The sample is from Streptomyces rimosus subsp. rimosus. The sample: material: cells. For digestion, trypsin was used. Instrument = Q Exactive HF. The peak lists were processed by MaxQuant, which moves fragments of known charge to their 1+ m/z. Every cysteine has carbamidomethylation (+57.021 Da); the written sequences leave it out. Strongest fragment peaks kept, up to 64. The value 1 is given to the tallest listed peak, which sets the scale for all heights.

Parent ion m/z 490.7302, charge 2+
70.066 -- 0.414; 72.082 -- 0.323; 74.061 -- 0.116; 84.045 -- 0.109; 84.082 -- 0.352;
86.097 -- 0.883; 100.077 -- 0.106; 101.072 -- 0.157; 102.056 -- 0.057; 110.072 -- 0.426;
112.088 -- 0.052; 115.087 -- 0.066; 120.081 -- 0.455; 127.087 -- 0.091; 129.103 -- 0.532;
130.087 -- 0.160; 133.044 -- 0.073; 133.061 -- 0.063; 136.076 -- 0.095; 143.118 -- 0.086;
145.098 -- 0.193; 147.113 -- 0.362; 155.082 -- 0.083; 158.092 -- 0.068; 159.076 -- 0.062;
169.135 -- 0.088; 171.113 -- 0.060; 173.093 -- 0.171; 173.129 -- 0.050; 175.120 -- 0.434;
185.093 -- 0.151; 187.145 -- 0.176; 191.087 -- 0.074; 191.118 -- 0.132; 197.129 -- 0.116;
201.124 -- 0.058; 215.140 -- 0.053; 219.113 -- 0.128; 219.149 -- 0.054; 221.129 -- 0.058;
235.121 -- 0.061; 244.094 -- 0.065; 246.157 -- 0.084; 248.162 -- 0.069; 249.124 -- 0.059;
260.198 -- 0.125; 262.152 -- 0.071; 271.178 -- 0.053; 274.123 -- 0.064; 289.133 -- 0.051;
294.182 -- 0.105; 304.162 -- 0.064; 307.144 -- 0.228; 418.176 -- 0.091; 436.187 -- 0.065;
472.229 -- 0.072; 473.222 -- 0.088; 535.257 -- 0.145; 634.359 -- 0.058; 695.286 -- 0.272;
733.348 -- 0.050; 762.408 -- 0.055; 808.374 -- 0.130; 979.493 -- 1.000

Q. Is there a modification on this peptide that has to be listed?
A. Nope.

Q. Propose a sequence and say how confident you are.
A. ATLCVECK 99%

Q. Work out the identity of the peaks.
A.
- imm V, 72.082
- imm T, 74.061
- imm E-H2O, 84.045
- imm K-NH3, 84.082
- imm L/I, 86.097
- imm E, 102.056
- y1-H2O, 129.103
- y1-NH3, 130.087
- imm C(cam), 133.044
- a2, 145.098
- y1, 147.113
- b2-H2O, 155.082
- b2, 173.093
- y2-H2O, 289.133
- y2, 307.144
- y3-H2O, 418.176
- y3, 436.187
- y4, 535.257
- y5, 695.286
- y6, 808.374